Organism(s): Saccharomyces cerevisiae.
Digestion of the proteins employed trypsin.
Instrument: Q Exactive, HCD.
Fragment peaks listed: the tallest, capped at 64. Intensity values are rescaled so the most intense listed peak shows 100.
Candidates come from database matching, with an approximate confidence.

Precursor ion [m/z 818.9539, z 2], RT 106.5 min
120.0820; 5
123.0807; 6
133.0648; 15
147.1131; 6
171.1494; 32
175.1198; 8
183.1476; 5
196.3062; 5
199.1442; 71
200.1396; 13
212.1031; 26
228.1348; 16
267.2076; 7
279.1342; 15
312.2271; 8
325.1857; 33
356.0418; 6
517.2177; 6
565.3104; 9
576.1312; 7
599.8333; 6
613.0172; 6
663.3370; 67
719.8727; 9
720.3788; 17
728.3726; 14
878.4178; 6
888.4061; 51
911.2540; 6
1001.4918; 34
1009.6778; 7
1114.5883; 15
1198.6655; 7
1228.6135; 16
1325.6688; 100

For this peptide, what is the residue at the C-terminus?
R, that is, arginine.

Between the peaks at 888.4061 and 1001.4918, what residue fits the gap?
The gap is 113.0857, which matches leucine or isoleucine (L/I), residue mass 113.0841.

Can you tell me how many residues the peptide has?
A total of 13 residues.

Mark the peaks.
175.1198,y1
565.3104,y4
728.3726,y5
888.4061,y6
1001.4918,y7
1228.6135,y9
1325.6688,y10
663.3370,y10^2+
719.8727,y11^2+
199.1442,b2
312.2271,b3
171.1494,a2
200.1396,int(NL-CO)
212.1031,int(PN)
228.1348,int(NL)
325.1857,int(IPN)

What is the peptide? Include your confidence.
{"VVIPNLLC[Carbamidomethyl]YYNLR": "90%"}

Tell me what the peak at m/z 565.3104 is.
m/z 565.3104 represents y4, namely the last 4 residues (YNLR), charge 1+.